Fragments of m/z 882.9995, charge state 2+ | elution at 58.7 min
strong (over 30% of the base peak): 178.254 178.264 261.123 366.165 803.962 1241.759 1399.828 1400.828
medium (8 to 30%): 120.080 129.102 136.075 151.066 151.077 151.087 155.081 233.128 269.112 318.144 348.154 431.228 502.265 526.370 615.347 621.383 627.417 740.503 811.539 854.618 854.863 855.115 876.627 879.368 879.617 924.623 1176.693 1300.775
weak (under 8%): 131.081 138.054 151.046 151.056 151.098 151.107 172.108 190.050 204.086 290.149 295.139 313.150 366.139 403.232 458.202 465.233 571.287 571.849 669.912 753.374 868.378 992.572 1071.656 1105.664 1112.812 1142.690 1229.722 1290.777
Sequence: SAPGYLAITKKVAVPYS
Probability: 99%
Modified residues: none
Cleavages seen: 9 of 16
Protein match: Carboxypeptidase E (CPE, P16870)
Organism: Homo sapiens
Precursor neutral mass: 1763.984 Da
Peak identities:
a2	131.081
Y immonium	136.075
y2	269.112
b4-H2O	295.139
b4	313.150
internal PGY	318.144
y3-H2O	348.154
y3	366.165
internal PGYL	431.228
b5-H2O	458.202
y4	465.233
internal PGYLA	502.265
b6-H2O	571.287
internal PGYLAI	615.347
y15^2	803.962
y9	992.572
y10	1105.664
y11	1176.693
b12	1229.722
b14	1399.828
b14 iso1	1400.828

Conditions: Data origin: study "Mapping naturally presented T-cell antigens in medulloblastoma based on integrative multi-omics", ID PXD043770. Taxonomy: Homo sapiens. Recorded for this sample: material: brain tumor tissue; clinical group: medulloblastoma; extract: HLA class II immunoprecipitation (Tü39 and L243). Keep in mind that nobody digested this sample with a protease before measuring it. Instrument used: Orbitrap Fusion Lumos. Fragmentation used: HCD.